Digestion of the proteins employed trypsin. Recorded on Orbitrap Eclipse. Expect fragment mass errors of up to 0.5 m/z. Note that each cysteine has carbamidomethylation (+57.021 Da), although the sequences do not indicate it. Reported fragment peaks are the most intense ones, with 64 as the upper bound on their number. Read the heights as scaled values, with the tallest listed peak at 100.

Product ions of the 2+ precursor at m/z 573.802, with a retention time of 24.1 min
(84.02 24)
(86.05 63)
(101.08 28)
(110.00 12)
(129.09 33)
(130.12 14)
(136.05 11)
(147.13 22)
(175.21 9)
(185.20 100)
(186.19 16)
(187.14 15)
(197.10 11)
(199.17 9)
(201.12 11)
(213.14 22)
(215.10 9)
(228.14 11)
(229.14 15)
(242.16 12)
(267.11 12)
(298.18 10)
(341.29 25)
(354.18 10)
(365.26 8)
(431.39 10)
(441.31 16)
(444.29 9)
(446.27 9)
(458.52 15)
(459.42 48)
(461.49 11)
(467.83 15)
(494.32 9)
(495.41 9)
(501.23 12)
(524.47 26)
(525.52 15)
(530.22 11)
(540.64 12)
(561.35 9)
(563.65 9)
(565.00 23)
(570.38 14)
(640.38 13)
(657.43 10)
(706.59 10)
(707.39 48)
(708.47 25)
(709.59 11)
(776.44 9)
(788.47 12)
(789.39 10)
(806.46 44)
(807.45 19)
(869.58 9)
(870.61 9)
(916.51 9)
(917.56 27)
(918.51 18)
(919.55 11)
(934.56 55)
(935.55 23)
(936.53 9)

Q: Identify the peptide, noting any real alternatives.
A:
1. VIQVHEYMK (0.99)

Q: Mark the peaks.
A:
147.13,y1
441.31,y3
570.38,y4
707.39,y5
806.46,y6
934.56,y7
467.83,y7++
524.47,y8++
213.14,b2
341.29,b3
706.59,b6
869.58,b7
129.09,y1-H2O
788.47,y6-H2O
916.51,y7-H2O
185.20,a2
565.00,parent-H2O++
86.05,imm. L/I
110.00,imm. H
136.05,imm. Y
708.47,y5 isotope
807.45,y6 isotope
935.55,y7 isotope

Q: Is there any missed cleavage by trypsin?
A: Missed sites: 0.

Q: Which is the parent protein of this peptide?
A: Uncharacterized protein (TGME49_215430, A0A125YME7), residues 151 to 159.

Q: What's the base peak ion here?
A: m/z 185.20 corresponds to a2, i.e. the first 2 residues (VI), charge 1+, minus CO.